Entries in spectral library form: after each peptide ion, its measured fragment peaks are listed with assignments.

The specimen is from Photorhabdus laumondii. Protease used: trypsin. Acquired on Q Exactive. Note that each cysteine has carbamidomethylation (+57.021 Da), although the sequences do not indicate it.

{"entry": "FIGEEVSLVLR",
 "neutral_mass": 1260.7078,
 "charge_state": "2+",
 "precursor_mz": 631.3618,
 "masses": [87.1003, 97.4238, 101.0715, 102.0556, 104.0536, 110.0719, 120.0811, 127.0868, 129.1025, 136.0761, 139.0867, 143.1181, 147.1132, 157.1337, 158.0927, 159.0766, 167.0819, 171.1130, 171.1492, 173.0923, 173.1288, 175.0901, 175.1192, 183.1132, 185.1284, 187.0715, 187.1081, 199.1442, 199.1806, 201.1236, 229.1186, 233.1651, 246.0914, 261.1599, 268.1657, 271.1769, 272.1646, 274.1877, 276.1668, 282.1817, 283.1662, 286.1774, 288.2032, 299.1396, 300.1560, 300.1921, 316.1148, 318.1815, 328.1870, 374.1508, 387.2719, 397.2098, 402.2477, 411.2288, 419.2305, 427.2552, 429.2041, 447.2248, 496.2776, 500.3569, 510.2897, 548.3358, 548.8286, 562.8193, 565.3097, 587.3882, 591.2776, 597.4055, 622.8611, 636.3474, 662.3128, 662.4136, 686.4570, 749.4294, 772.4376, 775.4899, 776.4817, 807.5546, 815.4995, 836.4625, 887.4639, 888.5784, 935.5311, 944.5435, 983.5569, 1000.5495, 1001.5631, 1003.5121, 1034.5991, 1095.6602, 1114.6503],
 "heights": [2, 1, 3, 2, 2, 3, 54, 1, 3, 4, 1, 1, 2, 2, 1, 2, 3, 2, 4, 1, 1, 1, 13, 1, 1, 4, 1, 2, 2, 23, 35, 90, 1, 17, 1, 1, 1, 2, 1, 1, 2, 1, 4, 1, 2, 1, 4, 5, 17, 2, 4, 1, 3, 2, 2, 2, 1, 1, 1, 3, 2, 1, 1, 2, 9, 15, 1, 1, 1, 13, 2, 2, 15, 9, 1, 4, 1, 2, 18, 35, 1, 2, 31, 7, 3, 2, 100, 1, 6, 1, 4],
 "annotation": ["", "", "", "E immonium", "", "", "F immonium", "", "", "", "", "internal IG-CO", "", "", "y1-NH3", "internal GE-CO", "", "internal IG", "", "", "internal SL-CO", "", "y1", "internal SL-H2O", "", "internal GE", "internal VS", "", "", "internal SL", "", "a2", "", "b2", "", "y2-NH3", "", "", "", "internal VSL-H2O", "", "", "y2", "", "internal IGE", "internal VSL", "internal GEE", "b3", "", "", "y3", "", "", "", "a4", "", "internal IGEE", "b4", "", "y4", "", "", "", "", "", "y5", "", "", "", "", "", "", "y6", "", "", "", "", "", "y7", "", "", "", "", "y8", "y9-H2O", "", "y9", "", "", "", "y10"]}
Match probability: 99%

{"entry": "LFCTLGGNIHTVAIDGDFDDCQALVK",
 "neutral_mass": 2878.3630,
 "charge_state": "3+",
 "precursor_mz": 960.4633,
 "masses": [233.1651, 234.0909, 244.0747, 246.1817, 261.1599, 262.0858, 288.0819, 308.1064, 318.1454, 330.1821, 357.1589, 359.2656, 375.1694, 391.1429, 393.1950, 409.1548, 413.2180, 421.1907, 430.3031, 431.2288, 451.2402, 477.7271, 478.2170, 479.2367, 504.2278, 522.2375, 523.2501, 526.3042, 558.3629, 562.7802, 580.2839, 589.3219, 607.3285, 617.3126, 619.3235, 635.3215, 637.3303, 661.3426, 679.3539, 693.3660, 718.3927, 732.3855, 750.3914, 792.4405, 794.4158, 833.4194, 853.3992, 863.4776, 875.4747, 893.4817, 943.4506, 943.9276, 948.4457, 952.4430, 952.9481, 964.5269, 976.5546, 978.5032, 1000.4608, 1000.9448, 1024.3267, 1035.5090, 1053.5167, 1077.6160, 1091.5929, 1094.5214, 1095.5162, 1114.0271, 1114.5308, 1123.0325, 1131.4795, 1137.4076, 1150.5470, 1170.5784, 1171.0635, 1179.5773, 1192.6390, 1210.5426, 1221.0964, 1221.5989, 1230.1056, 1237.6573, 1238.6442, 1267.5643, 1301.1215, 1301.6138, 1310.1237, 1352.6691, 1364.6317, 1365.6002, 1382.5923, 1384.6454, 1385.7047, 1495.6760, 1525.7228, 1527.8201, 1566.7146, 1665.7843, 1766.8302, 1903.8898],
 "heights": [100, 10, 9, 16, 51, 16, 4, 11, 5, 7, 12, 13, 10, 7, 5, 7, 12, 31, 14, 18, 5, 5, 4, 11, 13, 12, 4, 4, 5, 6, 12, 4, 10, 7, 5, 7, 5, 10, 13, 15, 26, 4, 20, 6, 7, 28, 7, 17, 4, 7, 6, 7, 31, 10, 13, 8, 6, 12, 6, 4, 5, 7, 10, 4, 6, 8, 34, 9, 18, 41, 4, 5, 7, 5, 7, 23, 7, 12, 5, 10, 25, 6, 5, 48, 6, 14, 30, 8, 4, 4, 57, 22, 7, 24, 4, 6, 41, 16, 17, 9],
 "annotation": ["a2", "internal CT-CO", "internal CT-H2O", "y2", "b2", "internal CT", "internal DGD", "internal FC", "", "", "internal CTL-H2O", "y3", "internal CTL", "internal FCT-H2O", "a3", "internal FCT", "", "b3", "y4", "", "", "", "", "", "b4-H2O", "b4", "b4 isotope", "", "y5", "", "", "", "a5", "b5-H2O", "", "b5", "", "", "", "", "y6", "", "", "", "", "y7", "", "", "", "", "y17-H2O 2+", "y17-NH3 2+", "y8", "y17 2+", "y17 2+ isotope", "", "", "", "", "", "", "", "", "", "", "y20 2+", "y9", "y21-H2O 2+", "y21-H2O 2+ isotope", "y21 2+", "", "", "", "y22-H2O 2+", "y22-NH3 2+", "y22 2+", "", "y10", "y23-H2O 2+", "y23-H2O 2+ isotope", "y23 2+", "", "", "y11", "", "", "y24 2+", "", "", "", "y12", "", "", "y13", "", "", "y14", "y15", "y16", "y17"]}
Match probability: 99%

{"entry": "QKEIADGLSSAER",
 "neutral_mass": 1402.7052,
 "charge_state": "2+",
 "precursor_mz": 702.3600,
 "masses": [101.0714, 110.0717, 128.0821, 129.1025, 175.1191, 195.1130, 197.1283, 215.1390, 222.1239, 223.1078, 239.1503, 240.1340, 243.1329, 257.1608, 286.1405, 304.1627, 311.1714, 323.1709, 341.1807, 350.1825, 351.1663, 353.2193, 368.1931, 369.1766, 375.1973, 386.2035, 399.2244, 436.2556, 440.2139, 453.2828, 454.2663, 462.2312, 464.2526, 471.2954, 481.2774, 482.2616, 499.2886, 525.3043, 549.2629, 552.3148, 553.3008, 570.3258, 638.3307, 643.3190, 650.3120, 662.3473, 663.3419, 667.3401, 668.3284, 684.3502, 684.8455, 693.3552, 693.8524, 719.3683, 816.3840, 817.3741, 834.3953, 837.4442, 838.4354, 887.4250, 888.4127, 905.4324, 1018.5164, 1129.5502, 1147.5593, 1212.5806],
 "heights": [2, 1, 2, 27, 11, 2, 1, 2, 7, 1, 36, 34, 1, 6, 3, 1, 4, 1, 1, 3, 11, 1, 6, 18, 2, 19, 3, 2, 4, 2, 9, 5, 2, 1, 7, 12, 4, 5, 12, 5, 6, 2, 10, 1, 2, 5, 1, 7, 6, 5, 10, 81, 100, 43, 2, 1, 40, 1, 1, 2, 1, 60, 30, 4, 43, 1],
 "annotation": ["a1", "", "", "", "y1", "", "", "internal EI-CO", "", "", "b2-H2O", "b2-NH3", "internal EI", "b2", "internal DGL", "y2", "", "", "", "", "", "", "b3-H2O", "b3-NH3", "y3", "b3", "", "", "", "", "", "y4", "", "a4", "b4-H2O", "b4-NH3", "b4", "", "y5", "b5-H2O", "b5-NH3", "b5", "y12 2+", "", "", "y6", "y6 isotope", "b6-H2O", "b6-NH3", "", "", "precursor-H2O 2+", "precursor-NH3 2+", "y7", "y8-H2O", "y8-NH3", "y8", "b8-H2O", "b8-NH3", "y9-H2O", "y9-NH3", "y9", "y10", "y11-H2O", "y11", "b12-NH3"]}
Match probability: 99%

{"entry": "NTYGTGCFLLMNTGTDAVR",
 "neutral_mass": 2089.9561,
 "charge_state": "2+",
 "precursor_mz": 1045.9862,
 "masses": [171.0766, 175.1191, 188.1031, 198.0875, 216.0981, 221.0926, 237.1221, 265.1184, 274.1873, 304.1297, 322.1400, 329.1832, 333.1559, 334.1375, 335.1347, 345.2248, 361.1508, 365.1281, 376.1292, 379.1617, 418.1714, 436.1826, 458.2245, 460.2524, 478.2172, 492.2090, 501.2082, 502.1931, 505.1887, 519.2194, 520.2105, 523.1968, 537.2321, 558.2302, 559.2155, 561.3077, 576.2375, 577.2317, 594.2505, 611.2782, 618.3268, 636.2819, 688.8736, 689.3715, 719.2537, 719.3685, 731.3646, 736.2664, 737.2586, 749.3748, 754.2815, 771.3541, 781.3365, 793.3240, 799.3503, 815.4014, 816.3876, 819.3878, 833.4115, 862.3987, 866.3060, 882.3810, 883.3376, 884.3151, 894.4209, 901.3499, 912.4318, 929.4335, 938.4459, 938.9435, 946.4479, 947.4301, 964.4525, 979.4061, 980.4234, 996.4267, 997.4168, 1014.4409, 1037.4749, 1059.5270, 1060.5162, 1077.5369, 1109.5100, 1110.4985, 1127.5126, 1131.5752, 1133.5807, 1134.6014, 1173.5939, 1190.6212, 1246.6107, 1320.6646, 1337.6910, 1497.7225, 1554.7417, 1655.7976, 1694.8025, 1695.7977, 1712.8138, 1875.8778],
 "heights": [7, 21, 21, 15, 49, 3, 3, 3, 6, 3, 5, 3, 4, 3, 4, 28, 18, 4, 3, 14, 3, 8, 3, 8, 3, 3, 3, 3, 3, 6, 4, 4, 6, 3, 4, 4, 5, 6, 3, 3, 24, 3, 3, 6, 3, 29, 3, 5, 5, 3, 4, 3, 5, 3, 3, 3, 8, 3, 65, 3, 3, 3, 6, 6, 3, 3, 3, 4, 5, 6, 4, 8, 100, 4, 3, 8, 10, 5, 4, 3, 7, 93, 4, 8, 3, 4, 4, 3, 3, 51, 3, 3, 44, 19, 43, 17, 4, 5, 42, 9],
 "annotation": ["", "y1", "a2", "b2-H2O", "b2", "internal YG", "internal TY-CO", "internal TY", "y2", "internal TYG-H2O", "internal TYG", "", "", "", "", "y3", "b3-H2O", "internal GCF", "internal GTGC", "b3", "b4-H2O", "b4", "", "y4", "internal GCFL", "", "", "", "", "b5-H2O", "", "", "b5", "", "", "", "b6-H2O", "b6-NH3", "b6", "", "y6", "", "", "", "", "y7", "", "b7-H2O", "b7-NH3", "", "b7", "", "", "", "", "y8-H2O", "y8-NH3", "y15-H2O 2+", "y8", "", "", "", "b8-H2O", "", "", "b8", "", "y17-H2O 2+", "y17 2+", "y17 2+ isotope", "y9-H2O", "y9-NH3", "y9", "", "", "b9-H2O", "b9-NH3", "b9", "precursor-NH3 2+", "y10-H2O", "y10-NH3", "y10", "b10-H2O", "b10-NH3", "b10", "", "", "", "y11-NH3", "y11", "", "y12-NH3", "y12", "y13", "y14", "y15", "y16-H2O", "y16-NH3", "y16", "y17"]}
Match probability: 99%